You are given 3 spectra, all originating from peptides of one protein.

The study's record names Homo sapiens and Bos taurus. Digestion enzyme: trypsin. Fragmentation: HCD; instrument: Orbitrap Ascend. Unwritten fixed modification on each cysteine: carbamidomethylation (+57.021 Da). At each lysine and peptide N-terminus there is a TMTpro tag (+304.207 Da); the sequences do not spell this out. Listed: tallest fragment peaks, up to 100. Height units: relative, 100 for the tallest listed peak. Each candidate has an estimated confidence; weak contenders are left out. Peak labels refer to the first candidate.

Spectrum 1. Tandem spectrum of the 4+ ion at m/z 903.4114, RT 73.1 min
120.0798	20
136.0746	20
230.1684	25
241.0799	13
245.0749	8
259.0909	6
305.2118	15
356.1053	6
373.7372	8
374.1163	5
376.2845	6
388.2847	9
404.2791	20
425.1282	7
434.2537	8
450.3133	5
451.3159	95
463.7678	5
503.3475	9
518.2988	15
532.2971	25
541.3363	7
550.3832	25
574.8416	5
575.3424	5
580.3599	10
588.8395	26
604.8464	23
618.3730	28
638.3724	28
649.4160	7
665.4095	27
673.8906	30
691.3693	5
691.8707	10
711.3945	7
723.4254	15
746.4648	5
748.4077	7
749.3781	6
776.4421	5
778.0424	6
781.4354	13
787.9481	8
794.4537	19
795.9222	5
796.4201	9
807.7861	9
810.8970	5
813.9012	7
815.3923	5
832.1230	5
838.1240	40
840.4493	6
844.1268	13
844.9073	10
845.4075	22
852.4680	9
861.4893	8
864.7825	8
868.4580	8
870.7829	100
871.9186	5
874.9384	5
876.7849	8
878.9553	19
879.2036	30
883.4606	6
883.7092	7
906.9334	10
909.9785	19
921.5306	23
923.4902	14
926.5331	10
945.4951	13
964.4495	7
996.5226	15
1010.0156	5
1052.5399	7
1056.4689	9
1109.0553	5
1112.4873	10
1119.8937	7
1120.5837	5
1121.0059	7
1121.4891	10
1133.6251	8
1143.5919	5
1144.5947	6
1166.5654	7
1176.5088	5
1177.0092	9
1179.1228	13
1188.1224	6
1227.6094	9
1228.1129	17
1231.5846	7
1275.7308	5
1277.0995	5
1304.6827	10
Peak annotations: 451.32 is y1 | 673.89 is b10^2+ | 638.37 is b9^2+ | 665.41 is y3 | 588.84 is b8^2+ | 550.38 is y2 | 532.30 is b7^2+ | 404.28 is b1 | 794.45 is y4 | 909.98 is b14^2+ | 305.21 is intact tag | 723.43 is b11^2+ | 923.49 is y5 | 945.50 is b15^2+ | 926.53 is b6 | 852.47 is b13^2+ | 787.95 is b12^2+ | 1052.54 is y6 | 541.34 is b2 | 1166.57 is b19-H3PO4^2+ | 356.11 is int(EED-H2O) | 376.28 is a1 | 463.77 is b6^2+ | 1109.06 is b18-H3PO4^2+ | 776.44 is y4-H2O | 1010.02 is b16^2+ | 1275.73 is b9 | 374.12 is int(EED)
Leading candidate: VHISGQHLVAVEEDAES(+79.97)EDEEEEDVK
Reliability: 0.90

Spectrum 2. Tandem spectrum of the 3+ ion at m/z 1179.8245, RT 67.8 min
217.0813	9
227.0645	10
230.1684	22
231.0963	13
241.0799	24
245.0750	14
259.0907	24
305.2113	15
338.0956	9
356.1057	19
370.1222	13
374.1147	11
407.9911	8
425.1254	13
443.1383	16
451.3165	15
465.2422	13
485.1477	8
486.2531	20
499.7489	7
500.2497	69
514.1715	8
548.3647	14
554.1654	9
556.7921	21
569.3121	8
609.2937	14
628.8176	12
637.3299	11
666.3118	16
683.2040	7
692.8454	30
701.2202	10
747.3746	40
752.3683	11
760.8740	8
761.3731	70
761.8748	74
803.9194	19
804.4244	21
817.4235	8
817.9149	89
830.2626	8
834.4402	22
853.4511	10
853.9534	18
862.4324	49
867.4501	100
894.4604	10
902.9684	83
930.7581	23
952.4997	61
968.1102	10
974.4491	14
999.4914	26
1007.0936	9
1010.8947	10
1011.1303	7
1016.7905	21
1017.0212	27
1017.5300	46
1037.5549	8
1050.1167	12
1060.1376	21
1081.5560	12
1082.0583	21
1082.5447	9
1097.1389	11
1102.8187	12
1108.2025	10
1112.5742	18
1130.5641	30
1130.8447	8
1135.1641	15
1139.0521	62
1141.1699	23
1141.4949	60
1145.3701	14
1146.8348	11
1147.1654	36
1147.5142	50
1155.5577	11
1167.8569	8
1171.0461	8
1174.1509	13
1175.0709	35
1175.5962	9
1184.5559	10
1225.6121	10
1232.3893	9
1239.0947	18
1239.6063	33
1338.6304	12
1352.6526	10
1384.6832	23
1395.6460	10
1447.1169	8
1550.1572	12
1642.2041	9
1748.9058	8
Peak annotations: 867.45 is b14^2+ | 817.91 is b13^2+ | 902.97 is b15^2+ | 761.87 is b12^2+ isotope | 761.37 is b12^2+ | 500.25 is b7^2+ | 1139.05 is b19^2+ | 952.50 is b16^2+ | 862.43 is b6 | 1017.53 is b17^2+ isotope | 1147.17 is precursor-H3PO4^3+ | 1239.61 is b21^2+ isotope | 692.85 is b11^2+ | 1017.02 is b17^2+ | 999.49 is b7 | 259.09 is int(EE) | 241.08 is int(EE-H2O) | 1384.68 is b11 | 834.44 is a6 | 556.79 is b8^2+ | 1112.57 is b8 | 1239.09 is b21^2+ | 666.31 is b4 | 305.21 is intact tag | 609.29 is b3 | 245.08 is y2-H2O | 231.10 is int(EE-CO) | 465.24 is b1 | 1174.15 is precursor-NH3^3+ | 628.82 is b10^2+ | 752.37 is b12-H2O^2+ | 374.11 is y3-H2O | 1395.65 is b24-H3PO4^2+ | 894.46 is b15-NH3^2+
Leading candidate: CGSGPVHISGQHLVAVEEDAES(+79.97)EDEEEED
Reliability: 0.99

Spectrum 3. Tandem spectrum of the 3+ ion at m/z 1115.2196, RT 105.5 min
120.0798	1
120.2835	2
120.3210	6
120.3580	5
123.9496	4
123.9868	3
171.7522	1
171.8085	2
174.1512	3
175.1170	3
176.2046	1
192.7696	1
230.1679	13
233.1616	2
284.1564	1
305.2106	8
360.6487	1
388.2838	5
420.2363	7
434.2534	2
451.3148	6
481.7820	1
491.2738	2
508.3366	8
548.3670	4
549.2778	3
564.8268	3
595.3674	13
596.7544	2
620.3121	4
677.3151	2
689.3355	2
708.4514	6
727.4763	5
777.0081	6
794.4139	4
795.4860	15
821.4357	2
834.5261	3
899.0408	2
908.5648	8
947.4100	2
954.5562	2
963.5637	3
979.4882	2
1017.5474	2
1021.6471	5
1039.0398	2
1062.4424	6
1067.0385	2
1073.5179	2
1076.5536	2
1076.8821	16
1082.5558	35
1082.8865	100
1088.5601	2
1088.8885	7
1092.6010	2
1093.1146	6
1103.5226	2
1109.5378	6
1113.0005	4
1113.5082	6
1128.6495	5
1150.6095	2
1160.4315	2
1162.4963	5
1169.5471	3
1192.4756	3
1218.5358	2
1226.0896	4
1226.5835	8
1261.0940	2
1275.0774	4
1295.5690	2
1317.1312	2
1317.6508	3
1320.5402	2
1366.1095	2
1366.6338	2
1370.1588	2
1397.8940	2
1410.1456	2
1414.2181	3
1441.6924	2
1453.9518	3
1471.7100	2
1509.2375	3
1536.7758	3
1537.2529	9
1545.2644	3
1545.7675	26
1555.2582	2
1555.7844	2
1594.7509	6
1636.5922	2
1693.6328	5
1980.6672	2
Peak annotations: 1082.89 is precursor-H3PO4^3+ isotope | 1082.56 is precursor-H3PO4^3+ | 795.49 is y5 | 595.37 is y3 | 1226.58 is b16-H3PO4^2+ isotope | 305.21 is intact tag | 508.34 is y2 | 908.56 is y6 | 1109.54 is precursor-NH3^3+ | 777.01 is y9^2+ | 451.31 is y1 | 1062.44 is b7-H3PO4 | 708.45 is y4 | 1113.51 is b14-H3PO4^2+ isotope | 1021.65 is y7 | 1693.63 is b12-H3PO4 | 727.48 is y8^2+ | 1226.09 is b16-H3PO4^2+ | 620.31 is b3 | 1113.00 is b14-H3PO4^2+ | 1275.08 is b16^2+ | 549.28 is b2 | 1169.55 is b15-H3PO4^2+ | 1453.95 is y8 | 834.53 is y10^2+ | 963.56 is y12^2+ | 1320.54 is b9-H3PO4 | 947.41 is b6-H3PO4 | 899.04 is y11^2+ | 434.25 is b1 | 1160.43 is b7 | 1366.63 is b18-NH3^2+ | 1218.54 is b15^2+ | 1410.15 is b19-NH3^2+ | 1092.60 is y14^2+ | 954.56 is y12-H2O^2+
Leading candidate: EDAES(+79.97)EDEEEEDVKLLSISGK
Reliability: 0.98

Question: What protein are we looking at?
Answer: Nucleophosmin (NPM1, P06748, Homo sapiens).

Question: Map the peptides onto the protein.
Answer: CGSGPVHISGQHLVAVEEDAESEDEEEED (104-132), VHISGQHLVAVEEDAESEDEEEEDVK (109-134), EDAESEDEEEEDVKLLSISGK (121-141).

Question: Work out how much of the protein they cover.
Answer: 38 of 294 residues, which is 13%.